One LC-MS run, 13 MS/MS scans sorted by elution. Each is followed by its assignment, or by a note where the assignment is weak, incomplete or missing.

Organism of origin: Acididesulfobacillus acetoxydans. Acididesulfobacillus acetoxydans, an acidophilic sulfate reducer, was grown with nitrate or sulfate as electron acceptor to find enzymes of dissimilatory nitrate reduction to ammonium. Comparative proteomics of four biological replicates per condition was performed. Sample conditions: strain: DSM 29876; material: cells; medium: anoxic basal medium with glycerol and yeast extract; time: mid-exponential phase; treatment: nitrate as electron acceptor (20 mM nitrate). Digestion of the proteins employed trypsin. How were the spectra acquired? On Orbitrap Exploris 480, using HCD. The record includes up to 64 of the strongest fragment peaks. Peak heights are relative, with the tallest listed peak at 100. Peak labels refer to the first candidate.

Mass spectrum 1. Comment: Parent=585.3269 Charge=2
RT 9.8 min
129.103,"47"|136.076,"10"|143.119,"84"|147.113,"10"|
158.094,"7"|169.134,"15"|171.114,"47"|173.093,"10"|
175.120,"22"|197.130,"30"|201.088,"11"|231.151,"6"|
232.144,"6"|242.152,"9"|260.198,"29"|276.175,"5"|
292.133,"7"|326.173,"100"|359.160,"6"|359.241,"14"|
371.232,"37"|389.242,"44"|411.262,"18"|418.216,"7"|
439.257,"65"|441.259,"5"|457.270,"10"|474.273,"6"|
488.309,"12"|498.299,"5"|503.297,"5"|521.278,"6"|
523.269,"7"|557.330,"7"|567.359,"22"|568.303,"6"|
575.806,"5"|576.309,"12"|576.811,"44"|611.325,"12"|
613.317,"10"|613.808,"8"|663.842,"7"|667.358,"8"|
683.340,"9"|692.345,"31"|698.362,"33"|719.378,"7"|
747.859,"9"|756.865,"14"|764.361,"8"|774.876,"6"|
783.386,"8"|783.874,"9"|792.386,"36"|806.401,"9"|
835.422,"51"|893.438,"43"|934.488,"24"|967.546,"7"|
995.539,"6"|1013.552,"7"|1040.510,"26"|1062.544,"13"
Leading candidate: not identified
A peptide near this m/z would explain some peaks: AVAEGTYQVHSHDIAR (3+, m/z 585.30): 171.114 = b2, 175.120 = y1, 242.152 = b3, 359.241 = y3, 611.325 = y5, 698.362 = y6, 835.422 = y7, 934.488 = y8, 1062.544 = y9

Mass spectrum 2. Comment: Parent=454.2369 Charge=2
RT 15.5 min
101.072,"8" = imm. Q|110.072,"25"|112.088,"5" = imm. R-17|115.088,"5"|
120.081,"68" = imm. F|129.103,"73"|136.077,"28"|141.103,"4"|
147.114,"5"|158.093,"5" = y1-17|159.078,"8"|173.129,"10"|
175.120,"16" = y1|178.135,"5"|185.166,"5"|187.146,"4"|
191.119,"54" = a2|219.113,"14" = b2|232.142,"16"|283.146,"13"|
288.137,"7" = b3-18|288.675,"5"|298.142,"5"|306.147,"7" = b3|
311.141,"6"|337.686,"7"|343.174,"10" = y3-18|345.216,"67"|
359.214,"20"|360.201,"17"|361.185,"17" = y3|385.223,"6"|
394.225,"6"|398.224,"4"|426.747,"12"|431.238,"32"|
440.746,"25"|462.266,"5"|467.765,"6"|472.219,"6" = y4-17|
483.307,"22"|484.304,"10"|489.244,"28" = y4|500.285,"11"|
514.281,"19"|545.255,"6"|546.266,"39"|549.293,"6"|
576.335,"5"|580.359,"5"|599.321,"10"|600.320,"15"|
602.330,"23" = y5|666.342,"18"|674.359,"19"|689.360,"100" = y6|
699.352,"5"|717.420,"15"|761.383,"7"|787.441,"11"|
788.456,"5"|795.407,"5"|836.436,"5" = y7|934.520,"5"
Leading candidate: AFSLQGER (98%)
Calculated mass: 906.4559 Da | Residues the ladder does not order: G6-E7
Looks chimeric with: LVRNPHYFLKDAQGR (4+, m/z 454.25): 232.142 = y2, 360.201 = y3, 431.238 = y4, 483.307 = b4, 546.266 = y5, 580.359 = b5, 674.359 = y6, 717.420 = b6, 787.441 = y7, 934.520 = y8

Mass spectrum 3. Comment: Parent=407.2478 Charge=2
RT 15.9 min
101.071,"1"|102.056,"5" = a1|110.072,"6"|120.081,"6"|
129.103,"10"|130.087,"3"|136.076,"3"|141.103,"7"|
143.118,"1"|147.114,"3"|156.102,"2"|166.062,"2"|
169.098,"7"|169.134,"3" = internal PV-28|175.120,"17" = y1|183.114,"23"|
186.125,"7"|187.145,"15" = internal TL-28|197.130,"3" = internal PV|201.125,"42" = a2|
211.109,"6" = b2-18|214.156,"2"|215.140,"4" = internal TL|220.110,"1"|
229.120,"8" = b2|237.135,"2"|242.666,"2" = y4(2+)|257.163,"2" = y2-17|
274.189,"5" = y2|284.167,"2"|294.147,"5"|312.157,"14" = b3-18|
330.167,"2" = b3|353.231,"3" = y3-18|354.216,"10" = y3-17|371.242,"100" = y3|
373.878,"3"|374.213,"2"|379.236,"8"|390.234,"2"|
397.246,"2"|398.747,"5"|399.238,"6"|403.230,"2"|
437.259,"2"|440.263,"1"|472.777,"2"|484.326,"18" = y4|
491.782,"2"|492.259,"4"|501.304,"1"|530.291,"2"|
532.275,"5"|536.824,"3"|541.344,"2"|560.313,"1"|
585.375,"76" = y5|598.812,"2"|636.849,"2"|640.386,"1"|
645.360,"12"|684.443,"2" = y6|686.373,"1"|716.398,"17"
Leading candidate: EVTLPVR (99%)
Calculated mass: 812.4756 Da | Residues the ladder does not order: none

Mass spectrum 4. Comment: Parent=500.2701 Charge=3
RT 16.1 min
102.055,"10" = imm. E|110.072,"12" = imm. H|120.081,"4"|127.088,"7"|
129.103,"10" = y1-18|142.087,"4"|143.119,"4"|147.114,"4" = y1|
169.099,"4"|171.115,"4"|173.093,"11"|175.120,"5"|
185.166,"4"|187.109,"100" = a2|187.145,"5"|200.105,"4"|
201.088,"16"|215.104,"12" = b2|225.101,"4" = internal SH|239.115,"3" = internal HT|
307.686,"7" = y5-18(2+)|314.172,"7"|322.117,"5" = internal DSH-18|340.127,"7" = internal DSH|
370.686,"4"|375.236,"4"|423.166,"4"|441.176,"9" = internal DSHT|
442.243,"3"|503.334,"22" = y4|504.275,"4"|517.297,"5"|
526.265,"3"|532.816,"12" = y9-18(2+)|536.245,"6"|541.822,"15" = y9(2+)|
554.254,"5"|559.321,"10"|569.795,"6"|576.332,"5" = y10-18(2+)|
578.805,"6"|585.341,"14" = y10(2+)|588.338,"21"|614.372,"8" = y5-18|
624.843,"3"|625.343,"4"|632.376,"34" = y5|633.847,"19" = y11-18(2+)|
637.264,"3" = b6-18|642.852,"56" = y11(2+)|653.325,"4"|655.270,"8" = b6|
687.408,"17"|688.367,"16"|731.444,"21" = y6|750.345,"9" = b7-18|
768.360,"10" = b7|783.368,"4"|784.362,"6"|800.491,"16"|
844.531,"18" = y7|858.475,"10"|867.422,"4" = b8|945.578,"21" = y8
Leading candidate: DVDSHTLVESIRK (99%)
Calculated mass: 1497.7787 Da | Residues the ladder does not order: D1-V2, S10-R12
Looks chimeric with: AELVAAVAEK (2+, m/z 500.79): 201.088 = b2, 314.172 = b3, 517.297 = y5, 588.338 = y6, 687.408 = y7, 800.491 = y8

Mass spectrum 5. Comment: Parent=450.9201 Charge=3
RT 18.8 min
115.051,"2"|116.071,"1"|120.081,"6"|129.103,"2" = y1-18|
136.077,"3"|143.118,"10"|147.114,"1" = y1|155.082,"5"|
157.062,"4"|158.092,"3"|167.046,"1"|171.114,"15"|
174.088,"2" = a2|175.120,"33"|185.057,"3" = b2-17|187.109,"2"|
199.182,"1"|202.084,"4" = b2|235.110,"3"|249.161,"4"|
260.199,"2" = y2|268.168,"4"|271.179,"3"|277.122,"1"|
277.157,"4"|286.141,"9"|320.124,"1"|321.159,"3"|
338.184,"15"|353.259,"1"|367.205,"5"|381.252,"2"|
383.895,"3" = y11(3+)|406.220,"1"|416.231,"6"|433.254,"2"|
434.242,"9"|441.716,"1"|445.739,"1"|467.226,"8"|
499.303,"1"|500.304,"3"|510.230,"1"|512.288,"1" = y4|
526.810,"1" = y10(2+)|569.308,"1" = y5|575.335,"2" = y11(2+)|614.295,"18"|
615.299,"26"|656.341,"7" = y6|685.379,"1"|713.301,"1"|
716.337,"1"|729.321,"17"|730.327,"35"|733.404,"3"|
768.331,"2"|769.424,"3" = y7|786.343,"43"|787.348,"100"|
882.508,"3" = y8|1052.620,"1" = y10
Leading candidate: SNPGILISGHDLK (90%)
Calculated mass: 1349.7303 Da | Residues the ladder does not order: S1-N2, G4-I5, H10-D11
Looks chimeric with: LGDFEYR (2+, m/z 450.22): 171.114 = b2, 175.120 = y1, 286.141 = b3, 338.184 = y2, 467.226 = y3, 614.295 = y4, 729.321 = y5, 786.343 = y6

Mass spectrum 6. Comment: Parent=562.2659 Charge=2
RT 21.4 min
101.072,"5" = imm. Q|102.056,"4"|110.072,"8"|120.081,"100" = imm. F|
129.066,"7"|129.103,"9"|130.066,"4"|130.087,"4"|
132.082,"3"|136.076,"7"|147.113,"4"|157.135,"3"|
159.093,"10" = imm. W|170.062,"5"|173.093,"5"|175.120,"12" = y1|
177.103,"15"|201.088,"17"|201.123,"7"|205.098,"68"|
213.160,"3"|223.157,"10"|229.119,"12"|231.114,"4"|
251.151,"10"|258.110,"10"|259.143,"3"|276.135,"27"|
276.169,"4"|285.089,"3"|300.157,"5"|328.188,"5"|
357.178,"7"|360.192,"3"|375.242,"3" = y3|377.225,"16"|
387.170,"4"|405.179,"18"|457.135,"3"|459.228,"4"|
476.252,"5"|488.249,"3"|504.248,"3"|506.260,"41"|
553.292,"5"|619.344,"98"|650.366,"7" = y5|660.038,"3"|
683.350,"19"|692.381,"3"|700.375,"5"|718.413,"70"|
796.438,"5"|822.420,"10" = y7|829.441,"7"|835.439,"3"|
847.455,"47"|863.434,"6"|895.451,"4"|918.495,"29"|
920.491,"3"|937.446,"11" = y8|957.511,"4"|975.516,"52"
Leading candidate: WDGDFQTVR (95%)
Calculated mass: 1122.5094 Da | Residues the ladder does not order: G3-D4, F5-Q6, T7-V8
Looks chimeric with: FGAEVLETTR (2+, m/z 561.79): 205.098 = b2, 276.135 = b3, 276.169 = y2, 405.179 = b4, 504.248 = b5, 506.260 = y4, 619.344 = y5, 718.413 = y6, 847.455 = y7, 918.495 = y8, 975.516 = y9

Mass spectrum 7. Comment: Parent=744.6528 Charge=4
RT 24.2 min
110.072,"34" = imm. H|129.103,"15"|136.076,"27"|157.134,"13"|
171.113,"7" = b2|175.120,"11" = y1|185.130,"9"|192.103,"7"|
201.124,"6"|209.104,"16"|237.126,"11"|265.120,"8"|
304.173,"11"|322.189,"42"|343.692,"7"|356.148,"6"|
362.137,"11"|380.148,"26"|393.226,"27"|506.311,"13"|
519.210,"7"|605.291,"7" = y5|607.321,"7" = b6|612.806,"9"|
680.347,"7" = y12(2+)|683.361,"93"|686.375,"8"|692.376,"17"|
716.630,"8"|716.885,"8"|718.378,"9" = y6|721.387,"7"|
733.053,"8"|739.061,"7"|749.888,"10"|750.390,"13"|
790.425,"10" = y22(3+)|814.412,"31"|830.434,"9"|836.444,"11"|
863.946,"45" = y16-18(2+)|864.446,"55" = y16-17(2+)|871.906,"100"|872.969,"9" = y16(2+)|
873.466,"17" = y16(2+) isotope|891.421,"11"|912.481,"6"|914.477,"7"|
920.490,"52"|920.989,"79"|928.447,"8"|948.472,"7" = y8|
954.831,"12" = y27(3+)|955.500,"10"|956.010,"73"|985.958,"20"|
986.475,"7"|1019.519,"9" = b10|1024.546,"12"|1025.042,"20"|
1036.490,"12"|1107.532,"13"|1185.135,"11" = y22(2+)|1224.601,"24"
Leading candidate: IGAEVHPSDILVGKVTPKGETELTAEER (90%)
Calculated mass: 2974.5611 Da | Residues the ladder does not order: A3-H6, P7-I10, L11-V12, G13-T16, P17-E20, T21-E22, T24-E27
Looks chimeric with: AIHALVEDQVLEVEPGRNSR (3+, m/z 744.73): 185.130 = b2, 322.189 = b3, 393.226 = b4, 506.311 = b5, 686.375 = y6, 914.477 = y8

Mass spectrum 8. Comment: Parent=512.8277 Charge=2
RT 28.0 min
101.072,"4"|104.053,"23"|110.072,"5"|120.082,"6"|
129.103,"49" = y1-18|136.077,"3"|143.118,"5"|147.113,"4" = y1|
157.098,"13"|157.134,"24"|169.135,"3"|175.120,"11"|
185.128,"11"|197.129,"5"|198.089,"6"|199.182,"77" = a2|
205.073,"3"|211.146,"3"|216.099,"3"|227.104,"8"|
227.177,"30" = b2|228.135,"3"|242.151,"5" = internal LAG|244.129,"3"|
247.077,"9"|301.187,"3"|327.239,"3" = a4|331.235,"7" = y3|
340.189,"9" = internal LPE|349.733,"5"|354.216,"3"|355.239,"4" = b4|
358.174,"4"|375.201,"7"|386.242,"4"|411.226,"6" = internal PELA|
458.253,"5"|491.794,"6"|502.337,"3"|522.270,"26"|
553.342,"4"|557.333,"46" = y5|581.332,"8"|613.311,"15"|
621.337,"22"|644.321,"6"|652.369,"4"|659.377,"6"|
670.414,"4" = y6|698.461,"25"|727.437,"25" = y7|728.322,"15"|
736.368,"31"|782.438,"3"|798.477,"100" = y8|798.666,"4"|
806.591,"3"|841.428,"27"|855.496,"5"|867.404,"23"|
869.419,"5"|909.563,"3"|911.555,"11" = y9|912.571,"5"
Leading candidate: LLAGLPELAK (99%)
Calculated mass: 1023.6328 Da | Residues the ladder does not order: P6-E7, L8-A9
Looks chimeric with: GVMDVFAER (2+, m/z 512.25): 157.098 = b2, 175.120 = y1, 375.201 = y3, 522.270 = y4, 621.337 = y5, 736.368 = y6, 867.404 = y7

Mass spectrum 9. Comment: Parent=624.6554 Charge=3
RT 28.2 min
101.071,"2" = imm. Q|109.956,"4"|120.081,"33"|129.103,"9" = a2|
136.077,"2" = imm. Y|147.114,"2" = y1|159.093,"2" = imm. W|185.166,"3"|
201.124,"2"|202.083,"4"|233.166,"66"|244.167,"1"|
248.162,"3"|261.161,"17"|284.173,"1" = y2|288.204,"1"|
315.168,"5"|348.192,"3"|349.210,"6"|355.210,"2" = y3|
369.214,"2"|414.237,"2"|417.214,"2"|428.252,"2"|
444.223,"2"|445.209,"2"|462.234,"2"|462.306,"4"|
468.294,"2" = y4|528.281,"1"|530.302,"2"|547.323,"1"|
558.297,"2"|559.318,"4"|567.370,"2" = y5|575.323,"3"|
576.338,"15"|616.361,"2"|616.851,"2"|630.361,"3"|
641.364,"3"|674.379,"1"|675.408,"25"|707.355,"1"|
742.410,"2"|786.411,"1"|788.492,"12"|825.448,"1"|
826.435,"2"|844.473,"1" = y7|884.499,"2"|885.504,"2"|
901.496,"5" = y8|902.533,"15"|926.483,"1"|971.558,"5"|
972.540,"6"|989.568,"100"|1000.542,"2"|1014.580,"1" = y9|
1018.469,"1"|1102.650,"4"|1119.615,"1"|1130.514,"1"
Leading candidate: VGQSQGDWLGNYVIAHK (90%)
Calculated mass: 1870.9326 Da | Residues the ladder does not order: V1-W8, N11-Y12
Looks chimeric with: FISNLVNLTTK (2+, m/z 625.37): 248.162 = y2, 261.161 = b2, 348.192 = b3, 349.210 = y3, 462.234 = b4, 575.323 = b5, 576.338 = y5, 675.408 = y6, 788.492 = y7, 902.533 = y8, 989.568 = y9, 1102.650 = y10

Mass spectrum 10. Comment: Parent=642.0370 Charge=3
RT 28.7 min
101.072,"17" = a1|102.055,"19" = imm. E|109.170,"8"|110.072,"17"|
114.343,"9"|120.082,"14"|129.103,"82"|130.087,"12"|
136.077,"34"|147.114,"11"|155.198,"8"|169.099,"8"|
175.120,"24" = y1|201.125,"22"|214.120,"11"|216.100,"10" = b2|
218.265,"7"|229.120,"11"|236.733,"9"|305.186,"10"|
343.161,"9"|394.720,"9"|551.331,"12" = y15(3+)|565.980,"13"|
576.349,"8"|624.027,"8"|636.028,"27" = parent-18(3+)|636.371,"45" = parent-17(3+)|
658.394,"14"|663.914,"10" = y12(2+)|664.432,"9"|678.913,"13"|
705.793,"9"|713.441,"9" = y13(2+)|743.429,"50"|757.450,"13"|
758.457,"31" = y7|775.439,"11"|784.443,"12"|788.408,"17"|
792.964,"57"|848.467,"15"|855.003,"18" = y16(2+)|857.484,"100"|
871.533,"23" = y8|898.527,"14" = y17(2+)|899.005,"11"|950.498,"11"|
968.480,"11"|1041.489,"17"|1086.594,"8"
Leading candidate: QSGPEVVDKLLGEGLVKR (90%)
Calculated mass: 1923.0789 Da | Residues the ladder does not order: P4-E5, V7-L10, G12-K17

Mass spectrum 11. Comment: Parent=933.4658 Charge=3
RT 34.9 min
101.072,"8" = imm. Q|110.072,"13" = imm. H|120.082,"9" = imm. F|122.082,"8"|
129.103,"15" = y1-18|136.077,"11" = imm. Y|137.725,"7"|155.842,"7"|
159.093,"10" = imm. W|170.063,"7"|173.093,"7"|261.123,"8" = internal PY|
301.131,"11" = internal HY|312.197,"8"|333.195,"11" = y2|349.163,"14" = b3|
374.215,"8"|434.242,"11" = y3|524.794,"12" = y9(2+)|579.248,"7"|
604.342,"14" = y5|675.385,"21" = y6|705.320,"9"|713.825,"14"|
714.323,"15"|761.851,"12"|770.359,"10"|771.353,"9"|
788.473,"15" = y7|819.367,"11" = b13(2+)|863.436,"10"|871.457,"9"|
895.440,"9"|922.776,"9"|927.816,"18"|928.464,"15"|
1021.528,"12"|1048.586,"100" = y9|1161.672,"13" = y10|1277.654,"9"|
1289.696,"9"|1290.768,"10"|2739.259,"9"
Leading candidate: NPHYFMKDQYGQQLPYLAGITWK (90%)
Calculated mass: 2797.3686 Da | Residues the ladder does not order: N1-H3, Y4-Q13, P15-Y16, G19-I20, W22-K23

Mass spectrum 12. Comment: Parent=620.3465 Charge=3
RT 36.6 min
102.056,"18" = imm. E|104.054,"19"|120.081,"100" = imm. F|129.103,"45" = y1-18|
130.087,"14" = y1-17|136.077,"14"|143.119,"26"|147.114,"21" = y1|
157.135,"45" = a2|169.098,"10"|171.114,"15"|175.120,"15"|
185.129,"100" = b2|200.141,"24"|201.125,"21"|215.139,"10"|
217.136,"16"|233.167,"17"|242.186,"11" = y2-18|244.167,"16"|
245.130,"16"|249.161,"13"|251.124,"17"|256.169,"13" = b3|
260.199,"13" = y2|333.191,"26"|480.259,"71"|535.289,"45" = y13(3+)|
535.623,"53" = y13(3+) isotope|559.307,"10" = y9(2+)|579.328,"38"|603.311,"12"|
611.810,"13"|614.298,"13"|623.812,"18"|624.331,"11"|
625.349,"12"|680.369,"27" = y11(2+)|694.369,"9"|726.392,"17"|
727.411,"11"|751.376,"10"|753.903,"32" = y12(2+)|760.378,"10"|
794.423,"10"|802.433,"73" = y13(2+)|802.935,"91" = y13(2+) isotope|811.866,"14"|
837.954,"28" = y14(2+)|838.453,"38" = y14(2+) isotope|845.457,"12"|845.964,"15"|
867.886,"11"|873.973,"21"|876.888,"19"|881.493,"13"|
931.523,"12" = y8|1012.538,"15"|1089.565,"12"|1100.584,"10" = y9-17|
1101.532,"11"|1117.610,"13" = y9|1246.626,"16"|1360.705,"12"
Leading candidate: LAAPFLEWADRETVLK (99%)
Calculated mass: 1857.9989 Da | Residues the ladder does not order: L1-A2, L6-E7, A9-V14

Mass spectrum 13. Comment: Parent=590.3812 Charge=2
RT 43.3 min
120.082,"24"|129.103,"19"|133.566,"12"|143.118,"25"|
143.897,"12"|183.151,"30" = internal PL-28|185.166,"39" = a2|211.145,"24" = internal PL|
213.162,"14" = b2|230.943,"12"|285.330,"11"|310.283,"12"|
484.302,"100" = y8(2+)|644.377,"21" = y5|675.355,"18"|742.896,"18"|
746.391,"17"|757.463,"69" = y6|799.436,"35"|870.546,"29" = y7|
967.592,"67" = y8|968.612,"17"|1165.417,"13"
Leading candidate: LVPLLDQLLR (90%)
Calculated mass: 1178.7387 Da | Residues the ladder does not order: L1-V2, D6-R10